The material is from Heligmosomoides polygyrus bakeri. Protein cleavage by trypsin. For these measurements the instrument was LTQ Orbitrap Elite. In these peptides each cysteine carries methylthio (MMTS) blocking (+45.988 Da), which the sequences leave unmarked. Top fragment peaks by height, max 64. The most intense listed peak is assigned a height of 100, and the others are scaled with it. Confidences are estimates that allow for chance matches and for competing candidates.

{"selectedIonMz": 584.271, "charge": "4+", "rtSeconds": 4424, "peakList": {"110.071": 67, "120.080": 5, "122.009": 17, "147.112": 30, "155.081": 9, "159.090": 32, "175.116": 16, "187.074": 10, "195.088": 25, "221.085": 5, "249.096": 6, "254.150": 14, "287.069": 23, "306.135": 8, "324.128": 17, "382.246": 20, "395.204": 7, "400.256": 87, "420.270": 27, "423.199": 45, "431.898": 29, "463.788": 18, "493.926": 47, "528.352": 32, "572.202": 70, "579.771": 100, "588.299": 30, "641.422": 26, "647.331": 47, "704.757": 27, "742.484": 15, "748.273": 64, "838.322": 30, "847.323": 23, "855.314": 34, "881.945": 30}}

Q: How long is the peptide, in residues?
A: Number of residues: 21.

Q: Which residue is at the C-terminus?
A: Residue: lysine (K).

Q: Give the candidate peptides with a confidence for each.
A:
1) HGEVCPADWHDDSPTIKPGVK, probability 0.99

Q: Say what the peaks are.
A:
Imm-H 110.071
y1 147.112
int(PG) 155.081
Imm-W 159.090
b2 195.088
int(PGV) 254.150
b3 324.128
y4-H2O 382.246
a4 395.204
y4 400.256
y8++ 420.270
b4 423.199
y12+++ 431.898
y9++ 463.788
y13+++ 493.926
y5 528.352
b5 572.202
parent-H2O++++ 579.771
y16+++ 588.299
b12++ 704.757
y7 742.484
b13++ 748.273
b15-H2O++ 838.322
b15++ 847.323
b8 855.314
y16++ 881.945

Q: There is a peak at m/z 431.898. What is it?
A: For m/z 431.898, the assignment is y12+++: the last 12 residues (HDDSPTIKPGVK), charge 3+.

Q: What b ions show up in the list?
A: b2, b3, b4, b5, b8, b12, b13 and b15.

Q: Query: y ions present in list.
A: y1, y4, y5, y7, y8, y9, y12, y13 and y16.